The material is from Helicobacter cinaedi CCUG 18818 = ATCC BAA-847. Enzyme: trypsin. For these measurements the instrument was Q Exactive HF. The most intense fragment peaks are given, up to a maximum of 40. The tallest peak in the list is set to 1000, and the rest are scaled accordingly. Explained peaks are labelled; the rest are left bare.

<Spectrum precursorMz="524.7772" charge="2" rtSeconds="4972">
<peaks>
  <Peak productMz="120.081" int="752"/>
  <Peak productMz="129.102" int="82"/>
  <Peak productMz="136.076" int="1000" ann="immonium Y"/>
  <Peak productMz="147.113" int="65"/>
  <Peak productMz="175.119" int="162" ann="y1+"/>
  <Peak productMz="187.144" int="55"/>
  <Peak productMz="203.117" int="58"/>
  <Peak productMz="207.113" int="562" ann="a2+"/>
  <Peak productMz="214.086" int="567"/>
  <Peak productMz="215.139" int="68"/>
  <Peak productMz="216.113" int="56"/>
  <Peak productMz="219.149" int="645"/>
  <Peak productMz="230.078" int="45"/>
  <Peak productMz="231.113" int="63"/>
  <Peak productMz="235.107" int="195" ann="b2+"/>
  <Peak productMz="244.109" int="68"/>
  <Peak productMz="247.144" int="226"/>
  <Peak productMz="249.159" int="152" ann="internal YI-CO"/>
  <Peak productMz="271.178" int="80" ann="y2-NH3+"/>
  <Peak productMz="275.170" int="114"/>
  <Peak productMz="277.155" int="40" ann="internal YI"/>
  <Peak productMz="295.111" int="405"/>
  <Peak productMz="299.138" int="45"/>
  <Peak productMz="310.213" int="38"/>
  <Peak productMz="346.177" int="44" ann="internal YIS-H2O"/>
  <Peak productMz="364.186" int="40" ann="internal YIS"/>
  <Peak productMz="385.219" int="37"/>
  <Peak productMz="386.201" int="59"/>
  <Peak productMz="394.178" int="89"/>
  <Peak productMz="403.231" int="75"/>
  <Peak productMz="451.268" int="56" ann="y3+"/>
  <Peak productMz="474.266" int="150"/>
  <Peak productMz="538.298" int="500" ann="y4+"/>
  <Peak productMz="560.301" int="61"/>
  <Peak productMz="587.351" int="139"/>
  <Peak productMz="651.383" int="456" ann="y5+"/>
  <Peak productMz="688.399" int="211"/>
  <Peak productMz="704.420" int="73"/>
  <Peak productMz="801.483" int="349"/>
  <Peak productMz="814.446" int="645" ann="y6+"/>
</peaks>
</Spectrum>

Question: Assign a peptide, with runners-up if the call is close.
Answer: {"AYYISYLR": 0.99}

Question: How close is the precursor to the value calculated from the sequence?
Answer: The deviation from the calculated m/z of 524.7767 is +0.9 ppm.

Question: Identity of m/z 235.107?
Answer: Peak m/z 235.107 -> b2+: the first 2 residues (AY), charge 1+.

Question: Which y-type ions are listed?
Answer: y1, y3, y4, y5 and y6.

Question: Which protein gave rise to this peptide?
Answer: Fic family protein (HCBAA847_1612, A0AAI8MPT6), residues 190 to 197 (shared; other genes: 1).